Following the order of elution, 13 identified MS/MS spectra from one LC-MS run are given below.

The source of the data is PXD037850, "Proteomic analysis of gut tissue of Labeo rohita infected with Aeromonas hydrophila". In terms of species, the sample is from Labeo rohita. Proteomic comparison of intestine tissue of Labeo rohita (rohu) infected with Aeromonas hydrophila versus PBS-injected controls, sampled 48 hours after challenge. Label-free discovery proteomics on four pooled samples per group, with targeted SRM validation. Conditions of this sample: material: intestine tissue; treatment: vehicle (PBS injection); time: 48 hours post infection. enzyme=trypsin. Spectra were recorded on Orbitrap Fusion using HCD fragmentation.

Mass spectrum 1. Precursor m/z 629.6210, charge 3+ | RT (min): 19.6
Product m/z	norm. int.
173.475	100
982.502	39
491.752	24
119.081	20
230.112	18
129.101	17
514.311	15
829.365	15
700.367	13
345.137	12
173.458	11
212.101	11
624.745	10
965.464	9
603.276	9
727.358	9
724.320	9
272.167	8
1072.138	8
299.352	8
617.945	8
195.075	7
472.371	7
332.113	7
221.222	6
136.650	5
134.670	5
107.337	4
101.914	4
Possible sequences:
  TQDESSQEPNAADNRPK [90%]
Chemical formula: C74H119N25O33; Calculated mass: 1885.8402 Da; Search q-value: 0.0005
Peak annotations: {"y1-H2O": 129.101, "b2-H2O": 212.101, "b2": 230.112, "b3": 345.137, "y9²⁺": 491.752, "y4": 514.311, "y6": 700.367, "y15²⁺": 829.365, "y9-NH3": 965.464, "y9": 982.502}

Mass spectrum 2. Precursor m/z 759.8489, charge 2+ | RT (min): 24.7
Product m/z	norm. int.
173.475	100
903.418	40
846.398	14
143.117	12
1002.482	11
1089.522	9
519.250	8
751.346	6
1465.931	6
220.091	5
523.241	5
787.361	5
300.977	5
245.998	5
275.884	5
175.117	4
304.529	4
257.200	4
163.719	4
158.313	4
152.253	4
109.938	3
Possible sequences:
  GGGGGGSSVGGGNVTGEGR [90%]
Chemical formula: C57H95N23O26; Calculated mass: 1517.6819 Da; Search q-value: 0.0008
Peak annotations: {"y1": 175.117, "y5": 519.250, "y9": 846.398, "y10": 903.418, "y11": 1002.482, "y12": 1089.522}

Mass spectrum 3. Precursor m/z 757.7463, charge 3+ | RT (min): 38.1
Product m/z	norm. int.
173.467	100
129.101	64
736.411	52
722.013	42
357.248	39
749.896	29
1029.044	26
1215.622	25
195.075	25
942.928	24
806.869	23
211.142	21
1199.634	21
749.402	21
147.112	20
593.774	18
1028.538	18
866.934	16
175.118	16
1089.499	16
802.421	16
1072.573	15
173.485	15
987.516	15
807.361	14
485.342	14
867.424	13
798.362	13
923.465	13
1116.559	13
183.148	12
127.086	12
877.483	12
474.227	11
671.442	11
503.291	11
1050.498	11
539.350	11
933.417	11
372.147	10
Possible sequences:
  KSPLIETTTTGDNNQSVKPLK [90%]
Chemical formula: C97H167N27O35; Calculated mass: 2270.2118 Da; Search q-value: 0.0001
Peak annotations: {"y1-H2O": 129.101, "y1": 147.112, "y3": 357.248, "y4": 485.342, "b5": 539.350, "y6": 671.442, "y15²⁺": 802.421, "y16²⁺": 866.934, "y17²⁺": 923.465, "y19²⁺": 1028.538, "y19²⁺+i": 1029.044, "b10": 1072.573, "y11": 1199.634}

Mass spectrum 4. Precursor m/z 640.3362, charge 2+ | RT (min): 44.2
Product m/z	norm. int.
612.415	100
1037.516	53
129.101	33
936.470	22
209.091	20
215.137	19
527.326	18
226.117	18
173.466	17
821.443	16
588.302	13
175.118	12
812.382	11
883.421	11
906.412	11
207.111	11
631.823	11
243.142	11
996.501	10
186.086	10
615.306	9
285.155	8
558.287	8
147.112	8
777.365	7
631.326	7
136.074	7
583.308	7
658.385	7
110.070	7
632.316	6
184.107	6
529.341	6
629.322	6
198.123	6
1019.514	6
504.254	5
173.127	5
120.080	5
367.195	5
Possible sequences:
  NKTDYEQLLR [99%]
Chemical formula: C55H90N16O19; Calculated mass: 1278.6568 Da; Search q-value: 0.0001
Peak annotations: {"Imm-Y": 136.074, "y1": 175.118, "b2-NH3": 226.117, "b2": 243.142, "y4": 529.341, "y9²⁺": 583.308, "precursor-H2O²⁺": 631.326, "precursor-NH3²⁺": 631.823, "y5": 658.385, "y6": 821.443, "y7": 936.470, "y8-H2O": 1019.514, "y8": 1037.516}

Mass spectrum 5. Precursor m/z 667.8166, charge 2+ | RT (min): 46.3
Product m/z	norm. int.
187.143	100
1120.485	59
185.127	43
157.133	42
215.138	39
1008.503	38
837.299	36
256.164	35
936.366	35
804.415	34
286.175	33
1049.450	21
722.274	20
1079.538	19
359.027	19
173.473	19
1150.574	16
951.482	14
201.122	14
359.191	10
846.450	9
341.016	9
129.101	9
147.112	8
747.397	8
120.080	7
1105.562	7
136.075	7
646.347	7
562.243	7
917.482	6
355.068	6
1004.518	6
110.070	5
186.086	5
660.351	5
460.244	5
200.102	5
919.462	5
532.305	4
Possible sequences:
  TIALVDC(cam)GNEDK [99%]
Chemical formula: C54H91N15O22S; Calculated mass: 1333.6184 Da; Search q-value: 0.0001
Peak annotations: {"y1-H2O": 129.101, "y1": 147.112, "a2": 187.143, "b2": 215.138, "b3": 286.175, "y5": 562.243, "y6": 722.274, "y7": 837.299, "y8": 936.366, "y9": 1049.450, "y10": 1120.485}
Probable co-eluting peptide: ALAAGFGTNTNAVK, 2+, precursor 667.86. Ions: b2 185.127, b3 256.164, y5 532.305, y6 646.347, y7 747.397, y8 804.415, y9 951.482, y10 1008.503, y11 1079.538, y12 1150.574

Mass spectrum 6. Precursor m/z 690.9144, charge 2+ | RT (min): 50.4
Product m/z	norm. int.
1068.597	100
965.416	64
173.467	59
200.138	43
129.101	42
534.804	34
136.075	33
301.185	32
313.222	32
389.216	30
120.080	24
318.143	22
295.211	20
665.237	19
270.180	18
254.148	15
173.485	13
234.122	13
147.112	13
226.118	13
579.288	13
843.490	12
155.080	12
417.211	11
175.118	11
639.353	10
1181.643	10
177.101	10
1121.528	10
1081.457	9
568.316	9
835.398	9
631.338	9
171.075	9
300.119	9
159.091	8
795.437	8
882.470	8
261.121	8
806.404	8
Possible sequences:
  AKIPQLVENQLK [90%]
Chemical formula: C62H109N17O18; Calculated mass: 1379.8136 Da; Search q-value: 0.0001
Peak annotations: {"y1-H2O": 129.101, "y1": 147.112, "b2": 200.138, "b3-H2O": 295.211, "b3": 313.222, "y9²⁺": 534.804, "y5": 631.338, "y7": 843.490, "y9": 1068.597}
Probable co-eluting peptide: YPGVPSYSDDPGK, 2+, precursor 691.32. Ions: b2 261.121, y3 301.185, b3 318.143, b4 417.211, y9 965.416

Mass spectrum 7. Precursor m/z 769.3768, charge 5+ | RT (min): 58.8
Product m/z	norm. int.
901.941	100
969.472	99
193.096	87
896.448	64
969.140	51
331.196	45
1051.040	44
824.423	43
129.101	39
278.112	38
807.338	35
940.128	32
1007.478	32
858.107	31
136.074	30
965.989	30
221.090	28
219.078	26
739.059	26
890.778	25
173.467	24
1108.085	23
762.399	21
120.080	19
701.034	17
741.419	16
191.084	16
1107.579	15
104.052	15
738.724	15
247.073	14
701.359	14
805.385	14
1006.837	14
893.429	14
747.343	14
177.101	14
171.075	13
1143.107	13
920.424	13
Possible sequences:
  GYGFGGGAGTLSMDTGEALGIKPAGQTSHRPTNNPNPSK [90%]
Chemical formula: C163H256N50O56S; Calculated mass: 3841.8442 Da; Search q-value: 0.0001
Peak annotations: {"Imm-M": 104.052, "Imm-F": 120.080, "y1-H2O": 129.101, "Imm-Y": 136.074, "int. SM-CO": 191.084, "a2": 193.096, "int. SM": 219.078, "b2": 221.090, "int. MD": 247.073, "b3": 278.112, "y3": 331.196, "y20³⁺": 701.034, "y21³⁺": 738.724, "y21³⁺+i": 739.059, "y22³⁺": 762.399, "b10-H2O": 807.338, "y24³⁺": 824.423, "y25³⁺": 858.107, "y17-NH3²⁺": 893.429, "y26³⁺": 896.448, "y17²⁺": 901.941, "b11-H2O": 920.424, "y27³⁺": 940.128, "y18²⁺": 965.989, "y28³⁺": 969.140, "y28³⁺+i": 969.472, "y29³⁺": 1006.837, "y20²⁺": 1051.040, "y21²⁺": 1107.579, "y21²⁺+i": 1108.085, "y22²⁺": 1143.107}

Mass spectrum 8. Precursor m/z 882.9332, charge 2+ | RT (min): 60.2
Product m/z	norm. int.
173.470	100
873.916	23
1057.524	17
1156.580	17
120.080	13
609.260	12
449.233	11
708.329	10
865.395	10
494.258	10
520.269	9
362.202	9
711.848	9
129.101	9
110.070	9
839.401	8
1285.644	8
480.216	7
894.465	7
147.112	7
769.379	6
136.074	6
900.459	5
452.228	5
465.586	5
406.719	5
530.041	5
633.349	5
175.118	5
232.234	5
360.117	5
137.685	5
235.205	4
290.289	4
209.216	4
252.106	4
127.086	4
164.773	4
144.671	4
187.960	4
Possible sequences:
  EVNHEVYNFLASSGAK [99%]
Chemical formula: C78H117N21O26; Calculated mass: 1763.8479 Da; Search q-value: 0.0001
Peak annotations: {"Imm-H": 110.070, "Imm-F": 120.080, "y1-H2O": 129.101, "Imm-Y": 136.074, "y1": 147.112, "int. NH": 252.106, "y4": 362.202, "y5": 449.233, "b4": 480.216, "y6": 520.269, "b5": 609.260, "y7": 633.349, "b6": 708.329, "y13²⁺": 711.848, "precursor-H2O²⁺": 873.916, "y9": 894.465, "y10": 1057.524, "y11": 1156.580, "y12": 1285.644}

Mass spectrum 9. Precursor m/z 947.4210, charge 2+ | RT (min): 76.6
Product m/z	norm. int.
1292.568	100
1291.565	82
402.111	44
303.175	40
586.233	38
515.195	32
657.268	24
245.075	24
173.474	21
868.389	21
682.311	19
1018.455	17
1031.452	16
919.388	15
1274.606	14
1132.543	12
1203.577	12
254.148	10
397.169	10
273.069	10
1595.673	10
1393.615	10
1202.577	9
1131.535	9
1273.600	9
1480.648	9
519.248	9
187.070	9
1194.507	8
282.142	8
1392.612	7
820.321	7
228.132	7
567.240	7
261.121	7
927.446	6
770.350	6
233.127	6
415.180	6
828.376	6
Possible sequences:
  EGIDSTPYYWYTDQR [99%]
Chemical formula: C86H116N20O29; Calculated mass: 1892.8217 Da; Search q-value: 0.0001
Peak annotations: {"b2": 187.070, "b3-H2O": 282.142, "y2": 303.175, "b4-H2O": 397.169, "b4": 415.180, "y4": 519.248, "y5": 682.311, "y6": 868.389, "y7": 1031.452, "y8": 1194.507, "y9": 1291.565, "y9+i": 1292.568, "y10": 1392.612, "y10+i": 1393.615}

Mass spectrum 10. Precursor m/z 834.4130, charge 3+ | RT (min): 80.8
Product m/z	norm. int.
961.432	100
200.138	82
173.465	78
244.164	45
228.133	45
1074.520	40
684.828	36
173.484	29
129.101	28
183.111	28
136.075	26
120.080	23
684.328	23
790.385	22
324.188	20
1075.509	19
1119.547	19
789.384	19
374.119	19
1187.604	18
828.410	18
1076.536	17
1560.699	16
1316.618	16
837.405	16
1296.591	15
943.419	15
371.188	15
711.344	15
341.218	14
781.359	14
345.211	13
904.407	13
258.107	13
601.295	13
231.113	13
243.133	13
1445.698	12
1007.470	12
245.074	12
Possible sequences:
  QVIEQMVIDEELLGDGHSYTPK [99%]
Chemical formula: C109H173N27O38S; Calculated mass: 2500.2156 Da; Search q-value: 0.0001
Peak annotations: {"y1-H2O": 129.101, "Imm-Y": 136.075, "a2": 200.138, "b2": 228.133, "int. MV": 231.113, "int. IE": 243.133, "y2": 244.164, "int. DE": 245.074, "int. EQ": 258.107, "b3-NH3": 324.188, "b3": 341.218, "y3": 345.211, "int. IEQ": 371.188, "int. DEE": 374.119, "b6-H2O": 711.344, "y7": 789.384, "precursor-H2O³⁺": 828.410, "y15²⁺": 837.405, "y8": 904.407, "y9-H2O": 943.419, "y9": 961.432, "y18-H2O²⁺": 1007.470, "y10": 1074.520, "y11": 1187.604, "b11-H2O": 1296.591, "y12": 1316.618, "y13": 1445.698, "y14": 1560.699}

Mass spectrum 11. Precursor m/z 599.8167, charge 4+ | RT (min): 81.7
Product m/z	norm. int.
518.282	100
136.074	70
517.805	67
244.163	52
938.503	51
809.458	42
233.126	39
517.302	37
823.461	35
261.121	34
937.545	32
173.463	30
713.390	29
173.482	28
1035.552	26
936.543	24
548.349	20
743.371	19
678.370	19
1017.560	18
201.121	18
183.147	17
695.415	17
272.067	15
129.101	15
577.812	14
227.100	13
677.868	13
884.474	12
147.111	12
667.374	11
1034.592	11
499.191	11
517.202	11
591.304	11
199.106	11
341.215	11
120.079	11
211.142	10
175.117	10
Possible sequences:
  QC(cam)IDLGGNLASIHTALTHSFLK [90%]
Chemical formula: C105H170N30O32S; Calculated mass: 2395.2318 Da; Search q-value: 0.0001
Peak annotations: {"Imm-F": 120.079, "y1-H2O": 129.101, "y1": 147.111, "b2-NH3": 272.067, "b4-H2O": 499.191, "b4": 517.202, "y10²⁺": 577.812, "y12²⁺": 677.868, "y12²⁺+i": 678.370, "y13²⁺": 713.390, "y9": 1017.560}

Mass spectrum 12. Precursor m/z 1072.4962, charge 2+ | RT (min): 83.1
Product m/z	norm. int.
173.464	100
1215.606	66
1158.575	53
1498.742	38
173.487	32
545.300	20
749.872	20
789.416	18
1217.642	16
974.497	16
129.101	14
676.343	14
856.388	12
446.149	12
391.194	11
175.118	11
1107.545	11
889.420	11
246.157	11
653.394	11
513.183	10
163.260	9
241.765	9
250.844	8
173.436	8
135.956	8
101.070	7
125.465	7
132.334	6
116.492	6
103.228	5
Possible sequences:
  EATNDDPWGPSGQLMGEIAR [90%]
Chemical formula: C90H138N26O33S; Calculated mass: 2142.9640 Da; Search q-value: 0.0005
Peak annotations: {"Imm-Q": 101.070, "y1": 175.118, "y2": 246.157, "int. TNDD": 446.149, "b5-H2O": 513.183, "y5": 545.300, "y6": 676.343, "y14²⁺": 749.872, "y7": 789.416, "y16-NH3²⁺": 856.388, "y9": 974.497, "y11": 1158.575, "y12": 1215.606, "y14": 1498.742}

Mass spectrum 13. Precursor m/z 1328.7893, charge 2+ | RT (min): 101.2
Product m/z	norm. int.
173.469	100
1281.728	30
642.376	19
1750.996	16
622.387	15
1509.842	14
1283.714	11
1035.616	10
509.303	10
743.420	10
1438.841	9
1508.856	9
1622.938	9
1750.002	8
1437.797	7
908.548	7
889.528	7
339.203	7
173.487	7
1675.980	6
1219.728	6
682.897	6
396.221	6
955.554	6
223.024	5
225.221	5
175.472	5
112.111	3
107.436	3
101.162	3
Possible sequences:
  LGPLQLLTAGAIAGVPAASLVTPADVIK [90%]
Chemical formula: C122H210N30O35; Calculated mass: 2655.5575 Da; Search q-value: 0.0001
Peak annotations: {"int. GPLQ": 396.221, "b5": 509.303, "b6": 622.387, "y6": 642.376, "y7": 743.420, "b11": 1035.616, "b13": 1219.728, "y13": 1281.728, "y16": 1508.856, "y19": 1750.002, "y19+i": 1750.996}